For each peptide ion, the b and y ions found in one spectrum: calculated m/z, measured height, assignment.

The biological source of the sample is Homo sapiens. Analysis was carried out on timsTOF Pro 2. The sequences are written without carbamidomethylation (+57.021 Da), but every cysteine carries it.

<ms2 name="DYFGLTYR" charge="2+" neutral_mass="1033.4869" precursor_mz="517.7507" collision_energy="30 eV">
<mz>279.0975 338.1823 426.1660 439.2299 483.1874 552.3140 596.2715 609.3355 756.4039</mz>
<intensity>124 133 18 223 49 174 35 999 747</intensity>
<annotation>"b2" "y2" "b3" "y3" "b4" "y4" "b5" "y5" "y6"</annotation>
</ms2>

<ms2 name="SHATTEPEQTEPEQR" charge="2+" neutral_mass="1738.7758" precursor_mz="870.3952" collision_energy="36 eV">
<mz>296.1353 397.1830 498.2307 529.2729 627.2733 658.3155 724.3260 759.3632 853.3687 887.4218 981.4272 1016.4644 1082.4749 1113.5171 1211.5175 1242.5597 1343.6074 1444.6550 1565.6714</mz>
<intensity>974 923 923 797 974 480 557 999 696 607 126 291 139 898 316 303 632 329 126</intensity>
<annotation>"b3" "b4" "b5" "y4" "b6" "y5" "b7" "y6" "b8" "y7" "b9" "y8" "b10" "y9" "b11" "y10" "y11" "y12" "b14"</annotation>
</ms2>

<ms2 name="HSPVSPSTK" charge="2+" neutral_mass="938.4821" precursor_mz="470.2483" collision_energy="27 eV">
<mz>225.0982 421.2194 432.2453 508.2514 519.2773 618.3457 692.3362 715.3985 793.3839 802.4305</mz>
<intensity>488 389 279 261 540 261 401 999 64 285</intensity>
<annotation>"b2" "b4" "y4" "b5" "y5" "y6" "b7" "y7" "b8" "y8"</annotation>
</ms2>

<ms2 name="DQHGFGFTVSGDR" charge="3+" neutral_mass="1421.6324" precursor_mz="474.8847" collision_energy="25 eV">
<mz>347.1674 434.1994 438.1732 445.6932 533.2678 538.7434 567.2542 585.2416 590.2807 634.3155 642.2631 789.3315 890.3792 989.4476</mz>
<intensity>514 999 301 659 569 474 352 357 162 441 173 363 670 296</intensity>
<annotation>"y3" "y4" "b4" "b8++" "y5" "b10++" "b11++" "b5" "y11++" "y6" "b6" "b7" "b8" "b9"</annotation>
</ms2>

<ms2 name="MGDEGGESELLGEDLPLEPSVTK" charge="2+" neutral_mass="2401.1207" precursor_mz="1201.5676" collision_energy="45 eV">
<mz>433.1388 490.1602 531.3137 660.3563 676.2243 763.2563 870.4931 892.2989 983.5771 1005.3830 1098.6041 1118.4670 1175.4885 1227.6467 1284.6682 1304.5311 1419.5580</mz>
<intensity>951 580 999 822 419 612 725 999 177 693 161 516 822 983 725 403 596</intensity>
<annotation>"b4" "b5" "y5" "y6" "b7" "b8" "y8" "b9" "y9" "b10" "y10" "b11" "b12" "y11" "y12" "b13" "b14"</annotation>
</ms2>

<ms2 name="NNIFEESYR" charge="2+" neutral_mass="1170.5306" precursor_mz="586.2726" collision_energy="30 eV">
<mz>229.0931 342.1772 425.2143 489.2456 554.2569 683.2995 830.3679 943.4520 1057.4949</mz>
<intensity>233 303 105 173 390 789 999 245 79</intensity>
<annotation>"b2" "b3" "y3" "b4" "y4" "y5" "y6" "y7" "y8"</annotation>
</ms2>

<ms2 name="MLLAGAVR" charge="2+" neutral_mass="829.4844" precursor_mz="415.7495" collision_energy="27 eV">
<mz>245.1318 274.1874 358.2159 402.2459 429.2530 473.2831 586.3671 699.4512</mz>
<intensity>335 133 192 509 289 999 903 46</intensity>
<annotation>"b2" "y2" "b3" "y4" "b4" "y5" "y6" "y7"</annotation>
</ms2>